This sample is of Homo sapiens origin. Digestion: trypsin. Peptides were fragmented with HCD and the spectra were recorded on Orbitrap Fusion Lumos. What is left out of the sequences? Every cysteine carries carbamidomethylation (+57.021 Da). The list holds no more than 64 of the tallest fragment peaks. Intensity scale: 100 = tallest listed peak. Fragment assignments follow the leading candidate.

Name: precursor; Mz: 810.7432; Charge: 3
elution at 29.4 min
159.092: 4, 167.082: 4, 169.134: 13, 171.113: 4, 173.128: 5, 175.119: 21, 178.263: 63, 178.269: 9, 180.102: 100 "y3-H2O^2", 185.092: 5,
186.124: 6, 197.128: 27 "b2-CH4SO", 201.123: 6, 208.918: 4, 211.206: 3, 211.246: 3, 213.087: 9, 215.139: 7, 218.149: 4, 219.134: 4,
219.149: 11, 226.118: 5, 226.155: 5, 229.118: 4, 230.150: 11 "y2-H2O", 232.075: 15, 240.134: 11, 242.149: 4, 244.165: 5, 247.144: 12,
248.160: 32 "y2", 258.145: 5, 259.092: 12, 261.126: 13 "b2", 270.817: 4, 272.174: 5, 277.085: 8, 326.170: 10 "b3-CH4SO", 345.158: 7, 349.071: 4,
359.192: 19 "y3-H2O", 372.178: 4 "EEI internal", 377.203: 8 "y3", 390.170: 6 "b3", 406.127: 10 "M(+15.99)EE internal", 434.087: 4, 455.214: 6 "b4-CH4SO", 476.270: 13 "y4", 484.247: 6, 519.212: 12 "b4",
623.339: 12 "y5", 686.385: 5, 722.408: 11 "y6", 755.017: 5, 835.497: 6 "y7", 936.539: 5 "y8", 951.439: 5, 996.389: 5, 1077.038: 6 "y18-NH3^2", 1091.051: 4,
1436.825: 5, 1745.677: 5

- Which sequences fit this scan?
  1. LM(+15.99)EEIM(+15.99)SEKENKTIVFVETK (confidence 99%)